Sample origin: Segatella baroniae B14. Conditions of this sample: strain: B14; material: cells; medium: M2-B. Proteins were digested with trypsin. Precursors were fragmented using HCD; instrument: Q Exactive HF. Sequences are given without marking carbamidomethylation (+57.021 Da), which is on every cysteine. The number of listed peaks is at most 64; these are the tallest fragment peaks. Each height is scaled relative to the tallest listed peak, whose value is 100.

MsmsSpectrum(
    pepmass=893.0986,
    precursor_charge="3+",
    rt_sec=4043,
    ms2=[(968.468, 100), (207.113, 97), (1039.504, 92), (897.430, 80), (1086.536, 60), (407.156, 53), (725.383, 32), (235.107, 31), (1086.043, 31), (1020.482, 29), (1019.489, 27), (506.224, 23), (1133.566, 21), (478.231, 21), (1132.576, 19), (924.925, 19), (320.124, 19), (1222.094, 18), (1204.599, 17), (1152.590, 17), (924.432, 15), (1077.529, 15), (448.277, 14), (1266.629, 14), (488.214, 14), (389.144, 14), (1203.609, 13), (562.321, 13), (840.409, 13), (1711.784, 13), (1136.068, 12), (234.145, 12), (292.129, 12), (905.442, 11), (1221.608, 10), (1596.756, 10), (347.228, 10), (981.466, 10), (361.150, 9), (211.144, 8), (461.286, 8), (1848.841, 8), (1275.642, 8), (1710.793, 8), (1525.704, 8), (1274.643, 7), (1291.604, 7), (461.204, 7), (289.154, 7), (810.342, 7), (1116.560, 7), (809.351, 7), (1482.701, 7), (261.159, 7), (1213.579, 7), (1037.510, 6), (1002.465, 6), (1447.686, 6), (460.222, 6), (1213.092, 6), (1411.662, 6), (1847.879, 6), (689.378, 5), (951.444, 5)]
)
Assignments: {"234.145": "y2 +SK", "347.228": "y3 +L", "448.277": "y4 +T", "562.321": "y5 +N", "725.383": "y6 +Y", "840.409": "y7 +D", "897.430": "y8 +G", "968.468": "y9 +A", "1039.504": "y10 +A", "1152.590": "y11 +L", "1266.629": "y12 +N", "1482.701": "y14 +SE", "1596.756": "y15 +N", "1711.784": "y16 +N[Deamidated]", "1848.841": "y17 +H", "924.925": "y17^2+", "981.466": "y18^2+ +I", "1086.536": "y20^2+ +PI", "1136.068": "y21^2+ +V", "1222.094": "y23^2+ +GD", "235.107": "b2 +SF", "292.129": "b3 +G", "407.156": "b4 +D", "506.224": "b5 +V", "1411.662": "b13", "1525.704": "b14 +N", "951.444": "y9-17", "1077.529": "y20-18^2+", "1213.092": "y23-18^2+", "389.144": "b4-18", "488.214": "b5-18", "1213.579": "b23-18^2+", "207.113": "a2", "478.231": "a5", "211.144": "PI internal", "320.124": "FGD internal", "461.286": "PIIH internal"}
First choice: SFGDVPIIHN[Deamidated]NSENLAAGDYNTLSK
Conf.: moderate
Not ruled out: SFGDVPIIHNN[Deamidated]SENLAAGDYNTLSK - very low
Too few site-determining ions to place the modification firmly.
From protein: Putative lipoprotein (PBR_0364, D8DY15); Position in protein: 147-171; Protein's organism: Segatella baroniae; Observed mass: 2676.274 Da